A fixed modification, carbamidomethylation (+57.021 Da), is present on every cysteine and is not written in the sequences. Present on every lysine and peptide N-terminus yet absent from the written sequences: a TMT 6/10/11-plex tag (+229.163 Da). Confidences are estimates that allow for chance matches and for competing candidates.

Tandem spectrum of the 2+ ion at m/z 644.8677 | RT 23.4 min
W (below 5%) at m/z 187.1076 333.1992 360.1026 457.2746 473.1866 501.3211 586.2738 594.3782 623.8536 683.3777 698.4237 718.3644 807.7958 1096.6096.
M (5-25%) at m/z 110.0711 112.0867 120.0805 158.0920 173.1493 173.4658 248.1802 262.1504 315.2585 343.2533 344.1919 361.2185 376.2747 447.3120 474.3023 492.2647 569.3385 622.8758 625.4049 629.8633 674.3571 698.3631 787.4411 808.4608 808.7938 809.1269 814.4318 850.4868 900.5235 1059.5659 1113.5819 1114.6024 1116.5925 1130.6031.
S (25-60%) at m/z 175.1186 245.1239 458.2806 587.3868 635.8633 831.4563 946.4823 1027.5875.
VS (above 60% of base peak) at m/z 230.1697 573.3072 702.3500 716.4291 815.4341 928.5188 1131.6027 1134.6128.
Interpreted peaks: {"175.1186": "y1", "262.1504": "y2", "361.2185": "y3", "474.3023": "y4", "587.3868": "y5", "716.4291": "y6", "831.4563": "y7", "946.4823": "y8", "343.2533": "b1", "458.2806": "b2", "573.3072": "b3", "702.3500": "b4", "815.4341": "b5", "928.5188": "b6", "1027.5875": "b7", "158.0920": "y1-NH3", "245.1239": "y2-NH3", "344.1919": "y3-NH3", "457.2746": "y4-NH3", "698.4237": "y6-H2O", "814.4318": "y7-NH3", "1096.6096": "b8-H2O", "315.2585": "a1", "674.3571": "a4", "787.4411": "a5", "900.5235": "a6", "635.8633": "precursor-H2O 2+", "187.1076": "internal VS", "360.1026": "internal DDE", "473.1866": "internal DDEL", "112.0867": "imm(R-NH3)", "230.1697": "tag ion"}
Peptide: IDDELLVSR
Confidence: confident, 99%
Formula: C53[13C]4H98N13[15N]O19 | Intensity explained: 70% | Bonds covered: 8 of 8 | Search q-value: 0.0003 | Protein: Adenylate kinase (ADK1, G0RY15) | Protein positions: 159-167 | Observed mass: 1287.721 Da | Stretches of unproven order: none

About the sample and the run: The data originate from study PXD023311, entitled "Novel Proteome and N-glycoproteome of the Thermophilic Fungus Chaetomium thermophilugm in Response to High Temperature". Taxonomy: Thermochaetoides thermophila. Sample conditions: strain: CGMCC 3.17990; material: mycelium; medium: CCM medium; time: 3 days growth; temperature: 30, 50 and 55 °C mixed in one TMT set; fraction: 6. Protein digestion was performed with trypsin. MS/MS on Q Exactive Plus, fragmentation by HCD.